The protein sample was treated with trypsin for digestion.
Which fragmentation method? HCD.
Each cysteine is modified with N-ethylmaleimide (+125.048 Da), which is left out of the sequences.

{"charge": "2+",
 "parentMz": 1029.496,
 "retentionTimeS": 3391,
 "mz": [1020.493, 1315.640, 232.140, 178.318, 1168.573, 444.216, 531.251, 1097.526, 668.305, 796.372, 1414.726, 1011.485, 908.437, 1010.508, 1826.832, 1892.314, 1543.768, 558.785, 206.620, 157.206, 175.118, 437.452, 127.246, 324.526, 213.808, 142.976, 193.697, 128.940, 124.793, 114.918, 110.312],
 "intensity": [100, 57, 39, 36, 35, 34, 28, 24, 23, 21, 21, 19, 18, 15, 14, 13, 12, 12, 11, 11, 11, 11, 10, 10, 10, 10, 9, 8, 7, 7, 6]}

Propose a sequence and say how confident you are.
ELGNTEVFASTLQHSPN(deam)GR [very strong]

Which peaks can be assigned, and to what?
1020.493: precursor-H2O++
1315.640: y12+
232.140: y2+
1168.573: y11+
444.216: y4+
531.251: y5+
1097.526: y10+
668.305: y6+
796.372: y7+
1414.726: y13+
908.437: y17++
1010.508: y9+
1826.832: b17+
1543.768: y14+
175.118: y1+

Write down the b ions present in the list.
b17.

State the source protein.
Coatomer subunit beta' (FGENESH: predicted gene_1.424, A0A0K3C6U5, Rhodotorula toruloides), residues 346 to 364 (other genes whose proteins hold it: 3).

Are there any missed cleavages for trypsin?
The peptide contains none.

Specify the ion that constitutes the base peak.
That's precursor-H2O++ at m/z 1020.493, in other words the whole peptide after loss of water.